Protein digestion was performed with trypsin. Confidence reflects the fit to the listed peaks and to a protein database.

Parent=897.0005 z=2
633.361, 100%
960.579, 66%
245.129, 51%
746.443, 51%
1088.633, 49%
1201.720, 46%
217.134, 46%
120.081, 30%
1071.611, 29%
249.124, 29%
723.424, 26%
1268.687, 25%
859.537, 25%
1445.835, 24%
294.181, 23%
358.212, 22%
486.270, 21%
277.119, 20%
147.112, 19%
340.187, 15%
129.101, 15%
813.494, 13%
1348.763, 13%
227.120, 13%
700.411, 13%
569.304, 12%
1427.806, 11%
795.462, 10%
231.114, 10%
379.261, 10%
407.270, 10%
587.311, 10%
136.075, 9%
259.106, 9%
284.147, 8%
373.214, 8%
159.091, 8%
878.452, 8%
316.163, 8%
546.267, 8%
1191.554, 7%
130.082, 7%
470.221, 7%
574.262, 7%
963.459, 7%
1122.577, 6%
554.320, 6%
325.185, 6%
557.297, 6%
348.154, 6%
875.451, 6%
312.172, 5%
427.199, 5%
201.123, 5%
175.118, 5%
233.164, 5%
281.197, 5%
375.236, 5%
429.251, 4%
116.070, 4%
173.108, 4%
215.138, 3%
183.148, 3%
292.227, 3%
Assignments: imm F at 120.081, y1-H2O at 129.101, y1 at 147.112, int TI at 215.138, int PF-CO at 217.134, int PF at 245.129, a2 at 249.124, b2-H2O at 259.106, b2 at 277.119, y2 at 294.181, int FAP at 316.163, int LPE at 340.187, b3 at 348.154, int PFL at 358.212, y3 at 407.270, b4-H2O at 427.199, int APFL at 429.251, int PFLQ at 486.270, b5-H2O at 574.262, y5 at 633.361, y12²⁺ at 723.424, y6 at 746.443, y7 at 859.537, y8 at 960.579, y9-NH3 at 1071.611, y9 at 1088.633, y10 at 1201.720, y11 at 1348.763, y12-H2O at 1427.806, y12 at 1445.835
Possible identities:
- EFAPFLQTILPEIFK | 99%
Chemical formula: C89H133N17O22
Calculated mass: 1791.9811 Da
Explained intensity: 74%
Bonds covered: 12 of 14
Observed mass: 1791.986 Da
Residues whose order the peaks leave open: E1-F2, P11-E12